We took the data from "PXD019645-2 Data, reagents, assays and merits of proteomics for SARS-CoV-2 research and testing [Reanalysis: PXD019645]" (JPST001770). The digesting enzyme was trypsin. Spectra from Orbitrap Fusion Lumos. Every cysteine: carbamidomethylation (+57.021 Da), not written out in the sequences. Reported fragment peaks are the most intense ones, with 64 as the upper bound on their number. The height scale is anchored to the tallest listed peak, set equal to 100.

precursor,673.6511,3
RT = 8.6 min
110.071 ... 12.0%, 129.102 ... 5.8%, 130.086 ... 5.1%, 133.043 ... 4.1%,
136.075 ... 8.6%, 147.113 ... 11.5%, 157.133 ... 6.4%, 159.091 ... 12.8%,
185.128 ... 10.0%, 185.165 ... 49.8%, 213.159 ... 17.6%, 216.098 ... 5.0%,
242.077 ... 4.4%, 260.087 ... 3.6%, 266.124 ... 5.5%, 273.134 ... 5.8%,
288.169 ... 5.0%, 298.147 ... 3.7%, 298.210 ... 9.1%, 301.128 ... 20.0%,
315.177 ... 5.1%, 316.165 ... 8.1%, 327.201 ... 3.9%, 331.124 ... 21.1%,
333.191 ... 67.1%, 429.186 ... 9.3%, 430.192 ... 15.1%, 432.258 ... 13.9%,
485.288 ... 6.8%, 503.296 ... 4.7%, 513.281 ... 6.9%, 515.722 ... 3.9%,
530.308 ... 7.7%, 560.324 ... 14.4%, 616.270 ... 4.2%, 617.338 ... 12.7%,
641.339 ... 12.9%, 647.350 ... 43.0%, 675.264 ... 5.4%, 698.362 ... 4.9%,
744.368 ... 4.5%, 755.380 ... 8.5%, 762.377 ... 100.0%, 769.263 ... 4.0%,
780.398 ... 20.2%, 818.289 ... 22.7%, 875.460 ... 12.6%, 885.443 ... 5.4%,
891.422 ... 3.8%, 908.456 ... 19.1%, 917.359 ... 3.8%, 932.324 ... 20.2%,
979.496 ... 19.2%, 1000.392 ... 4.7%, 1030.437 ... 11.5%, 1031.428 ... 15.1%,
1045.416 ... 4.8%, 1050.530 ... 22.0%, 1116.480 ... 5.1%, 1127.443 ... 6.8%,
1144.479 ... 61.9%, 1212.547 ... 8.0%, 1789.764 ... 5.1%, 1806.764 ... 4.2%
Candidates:
1. LVYHQGGCDNIDSGAVWK - 0.99
Modifications: only the fixed ones | Elemental formula: C88H131N25O28S | Share of listed intensity explained: 69% | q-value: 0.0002 | Measured neutral mass: 2017.931 Da | Residues whose order the peaks leave open: L1-V2, Y3-H4, C8-D9, S13-G14
Peak annotations: y1 147.113, y2 333.191, y3 432.258, y4 503.296, y6 647.350, y7 762.377, y8 875.460, b2 213.159, b4 513.281, b5 641.339, b6 698.362, b7 755.380, b9 1030.437, b9++ 515.722, b10 1144.479, y1-H2O 129.102, y1-NH3 130.086, y2-NH3 316.165, y4-H2O 485.288, y6-H2O++ 315.177, y7-H2O 744.368, y16-NH3 1789.764, a2 185.165, a10 1116.480, internal SGA 216.098, internal DSG-H2O 242.077, internal DSG 260.087, internal HQ 266.124, internal YH-CO 273.134, internal YH 301.128, internal DSGA 331.124, internal YHQ 429.186, internal NIDS 430.192, H immonium 110.071, C(cam) immonium 133.043, Y immonium 136.075, W immonium 159.091